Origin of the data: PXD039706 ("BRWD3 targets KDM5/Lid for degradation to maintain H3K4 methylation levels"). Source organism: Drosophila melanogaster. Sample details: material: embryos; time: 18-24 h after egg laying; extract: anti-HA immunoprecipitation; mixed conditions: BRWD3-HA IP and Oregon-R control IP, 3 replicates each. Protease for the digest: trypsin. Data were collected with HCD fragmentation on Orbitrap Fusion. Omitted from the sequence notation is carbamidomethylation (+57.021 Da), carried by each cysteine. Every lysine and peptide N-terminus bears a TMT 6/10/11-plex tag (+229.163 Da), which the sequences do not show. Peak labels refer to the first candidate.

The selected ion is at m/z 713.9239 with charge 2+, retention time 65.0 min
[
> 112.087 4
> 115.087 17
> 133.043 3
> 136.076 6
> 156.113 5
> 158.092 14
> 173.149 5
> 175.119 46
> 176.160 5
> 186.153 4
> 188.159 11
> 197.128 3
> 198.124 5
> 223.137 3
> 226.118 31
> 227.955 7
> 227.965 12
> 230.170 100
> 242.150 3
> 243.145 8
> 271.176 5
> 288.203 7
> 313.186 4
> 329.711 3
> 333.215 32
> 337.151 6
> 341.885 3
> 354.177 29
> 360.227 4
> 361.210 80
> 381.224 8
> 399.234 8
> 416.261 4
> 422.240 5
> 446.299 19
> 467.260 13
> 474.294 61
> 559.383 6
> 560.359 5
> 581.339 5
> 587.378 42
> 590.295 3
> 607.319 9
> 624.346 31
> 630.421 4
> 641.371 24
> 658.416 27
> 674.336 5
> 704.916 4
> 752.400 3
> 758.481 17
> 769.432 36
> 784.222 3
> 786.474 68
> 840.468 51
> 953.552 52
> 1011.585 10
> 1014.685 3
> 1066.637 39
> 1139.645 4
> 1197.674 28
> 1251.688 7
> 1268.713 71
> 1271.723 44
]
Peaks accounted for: 175.119: y1; 288.203: y2; 416.261: y3; 641.371: y5; 769.432: y7; 840.468: y8; 953.552: y9; 1066.637: y10; 361.210: b1; 474.294: b2; 587.378: b3; 658.416: b4; 786.474: b6; 1011.585: b8; 1139.645: b9; 158.092: y1-NH3; 271.176: y2-NH3; 399.234: y3-NH3; 624.346: y5-NH3; 752.400: y7-NH3; 333.215: a1; 446.299: a2; 559.383: a3; 630.421: a4; 758.481: a6; 704.916: precursor-H2O²⁺; 198.124: int(PQ-CO); 226.118: int(PQ); 242.150: int(QL); 313.186: int(LAGA); 354.177: int(PQQ); 467.260: int(PQQL); 112.087: imm. R-NH3; 230.170: intact tag
Match: MLLAGAPQQLR
How sure: 0.99
Theoretical neutral mass: 1425.8329 Da; Explained intensity: 75%; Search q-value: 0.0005; Protein: Myosin heavy chain 95F (jar, Q01989); Residues: 250-260; Protein's organism: Drosophila melanogaster; Cleavage: one end was not made by the enzyme; Residues the ladder does not order: G5-A6, P7-Q8